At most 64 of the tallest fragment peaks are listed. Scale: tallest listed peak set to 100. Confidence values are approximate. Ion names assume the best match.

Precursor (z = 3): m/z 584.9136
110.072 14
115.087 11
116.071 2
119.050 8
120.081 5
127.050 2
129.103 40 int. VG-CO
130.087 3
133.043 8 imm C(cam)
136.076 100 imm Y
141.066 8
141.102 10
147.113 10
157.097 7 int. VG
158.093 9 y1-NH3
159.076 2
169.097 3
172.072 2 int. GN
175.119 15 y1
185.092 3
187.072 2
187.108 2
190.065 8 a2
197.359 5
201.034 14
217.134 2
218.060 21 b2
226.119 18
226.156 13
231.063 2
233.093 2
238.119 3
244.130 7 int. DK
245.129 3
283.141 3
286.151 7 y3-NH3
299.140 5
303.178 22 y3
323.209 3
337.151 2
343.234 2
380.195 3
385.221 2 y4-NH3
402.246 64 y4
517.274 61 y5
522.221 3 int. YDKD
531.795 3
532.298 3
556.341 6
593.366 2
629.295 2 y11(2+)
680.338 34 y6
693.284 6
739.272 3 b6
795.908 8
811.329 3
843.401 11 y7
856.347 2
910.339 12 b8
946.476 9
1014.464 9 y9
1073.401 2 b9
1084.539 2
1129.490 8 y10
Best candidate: GC(+57.02)YDKDGNYYDVGAR 99%
Explained intensity: 69% | Backbone bonds with an ion: 10 of 14 | Termini: one end was not made by the enzyme | Stretches of unproven order: G1-C2, Y3-D4, G7-N8, G13-A14

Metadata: Organism: Homo sapiens. Conditions of this sample: material: sputum. Enzyme used for proteolysis: trypsin. These spectra were measured on Q Exactive HF.